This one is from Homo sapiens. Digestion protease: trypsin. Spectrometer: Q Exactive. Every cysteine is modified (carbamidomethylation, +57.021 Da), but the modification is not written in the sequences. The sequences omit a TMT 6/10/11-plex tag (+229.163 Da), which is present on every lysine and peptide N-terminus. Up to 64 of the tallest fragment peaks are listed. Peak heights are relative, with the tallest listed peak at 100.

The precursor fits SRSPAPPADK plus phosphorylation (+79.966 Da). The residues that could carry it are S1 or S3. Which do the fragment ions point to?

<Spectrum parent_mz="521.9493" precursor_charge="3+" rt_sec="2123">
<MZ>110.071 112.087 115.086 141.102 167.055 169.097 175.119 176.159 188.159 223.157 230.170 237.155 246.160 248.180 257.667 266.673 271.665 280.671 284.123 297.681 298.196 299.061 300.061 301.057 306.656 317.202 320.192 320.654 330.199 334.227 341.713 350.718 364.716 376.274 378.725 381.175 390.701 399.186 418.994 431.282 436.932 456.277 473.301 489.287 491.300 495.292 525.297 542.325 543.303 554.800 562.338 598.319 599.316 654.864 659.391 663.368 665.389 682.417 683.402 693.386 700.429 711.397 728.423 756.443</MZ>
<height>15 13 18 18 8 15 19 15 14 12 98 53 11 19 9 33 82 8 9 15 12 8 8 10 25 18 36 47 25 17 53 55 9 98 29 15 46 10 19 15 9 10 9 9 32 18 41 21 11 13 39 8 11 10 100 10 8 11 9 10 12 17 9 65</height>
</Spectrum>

A modification at S3 accounts for b2²⁺ at 237.155 and b1 at 317.202, whereas one at S1 does not. Position of the modification: S3. Written out: SRS(+79.97)PAPPADK.

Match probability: 0.99
Ion assignments:
| m/z | ion |
|---|---|
| 112.087 | immonium R-NH3 |
| 141.102 | int PA-CO |
| 169.097 | int PA |
| 230.170 | tag ion |
| 237.155 | b2²⁺ |
| 271.665 | b3-H3PO4²⁺ |
| 284.123 | int PAD |
| 317.202 | b1 |
| 320.192 | b4-H3PO4²⁺ |
| 320.654 | b3²⁺ |
| 330.199 | y4²⁺ |
| 376.274 | y1 |
| 378.725 | y5²⁺ |
| 381.175 | int PPAD |
| 456.277 | b2-NH3 |
| 473.301 | b2 |
| 489.287 | parent-H3PO4³⁺ |
| 491.300 | y2 |
| 542.325 | b3-H3PO4 |
| 562.338 | y3 |
| 659.391 | y4 |
| 756.443 | y5 |